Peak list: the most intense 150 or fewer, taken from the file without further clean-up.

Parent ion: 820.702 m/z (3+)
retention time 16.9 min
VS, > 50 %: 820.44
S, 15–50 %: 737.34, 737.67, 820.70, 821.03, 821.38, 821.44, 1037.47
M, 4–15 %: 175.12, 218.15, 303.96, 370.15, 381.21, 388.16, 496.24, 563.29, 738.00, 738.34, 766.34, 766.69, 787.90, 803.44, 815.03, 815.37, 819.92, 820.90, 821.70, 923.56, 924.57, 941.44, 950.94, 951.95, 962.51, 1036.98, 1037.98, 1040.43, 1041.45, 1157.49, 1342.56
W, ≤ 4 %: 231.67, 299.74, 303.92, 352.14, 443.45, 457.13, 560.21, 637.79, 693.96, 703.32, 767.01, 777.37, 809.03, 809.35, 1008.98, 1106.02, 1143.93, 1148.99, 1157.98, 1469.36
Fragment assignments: y2 +AK at 218.15, y3 +Y at 381.21, y4 +D at 496.24, y8 at 941.44, y17^2 at 950.94, y19^2 +GD at 1036.98, y20^3 +H at 737.34, y21^2 +S at 1148.99, y21^3 at 766.34, b3 +YSH at 388.16, b5 +GD at 560.21, b19^2 at 1040.43, b21^2 +YA at 1157.49, b3-18 at 370.15, prec-17^3 at 815.03, prec^3 at 820.70, y20^3 M+1 at 737.67, y20^3 M+2 at 738.00, y20^3 M+3 at 738.34, prec^3 M+1 at 821.03
Peptide call: YSHGDSTKLEESNASSRDDYAK, fairly high
Mods: none
Molecular formula: C101H154N30O42
Calculated mass: 2459.0837 Da
Matched intensity: 34%
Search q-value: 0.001
Protein's organism: Mus musculus
Measured neutral mass: 2459.084 Da
Order not shown by the fragments: G4-D5, S6-A14, S15-D18

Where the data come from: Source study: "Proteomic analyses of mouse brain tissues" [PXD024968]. The sample analysed here came from Mus musculus. Peptides were generated by digestion with trypsin. These are HCD spectra acquired on Q Exactive HF.